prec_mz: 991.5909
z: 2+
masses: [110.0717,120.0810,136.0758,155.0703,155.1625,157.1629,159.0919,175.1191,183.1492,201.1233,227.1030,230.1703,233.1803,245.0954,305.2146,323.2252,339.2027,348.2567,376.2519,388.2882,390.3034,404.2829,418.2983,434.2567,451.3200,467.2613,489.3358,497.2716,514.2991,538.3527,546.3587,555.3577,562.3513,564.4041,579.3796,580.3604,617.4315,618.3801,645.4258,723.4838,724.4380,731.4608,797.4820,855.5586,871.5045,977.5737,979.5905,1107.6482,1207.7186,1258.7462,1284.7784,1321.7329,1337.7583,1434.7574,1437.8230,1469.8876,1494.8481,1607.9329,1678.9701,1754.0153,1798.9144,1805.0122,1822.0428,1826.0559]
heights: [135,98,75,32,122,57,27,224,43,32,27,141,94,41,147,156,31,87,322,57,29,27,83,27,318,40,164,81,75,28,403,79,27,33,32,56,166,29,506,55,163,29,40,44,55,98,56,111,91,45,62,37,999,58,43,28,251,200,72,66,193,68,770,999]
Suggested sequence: [TMTpro]-ALGVPLQQFPLPLER (confidence 0.99)
Monoisotopic mass: 1981.1685 Da
Matched intensity: 42%
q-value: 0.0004
Species: Python bivittatus
Precursor neutral mass: 1981.167 Da
Matched peaks: 120.0810 = imm F; 175.1191 = y1; 305.2146 = intact tag; 339.2027 = int PLQ; 348.2567 = a1; 376.2519 = b1; 467.2613 = int PLQQ; 489.3358 = b2; 497.2716 = y4-NH3; 514.2991 = y4; 546.3587 = b3; 617.4315 = a4; 645.4258 = b4; 724.4380 = y6; 855.5586 = b6; 871.5045 = y7; 1258.7462 = b9; 1337.7583 = y11

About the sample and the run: Species sampled: Python bivittatus. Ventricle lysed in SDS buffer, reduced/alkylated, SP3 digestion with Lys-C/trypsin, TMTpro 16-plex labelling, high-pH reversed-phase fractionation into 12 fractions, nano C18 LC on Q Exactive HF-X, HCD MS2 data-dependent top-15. Sample details: material: heart ventricle tissue; mixed: pooled feeding timepoints (TMT multiplex). The digest was prepared with trypsin. The instrument in this experiment was Q Exactive HF-X. These are deconvoluted peaks, so an ion of higher charge, the precursor included, can appear at its 1+ m/z.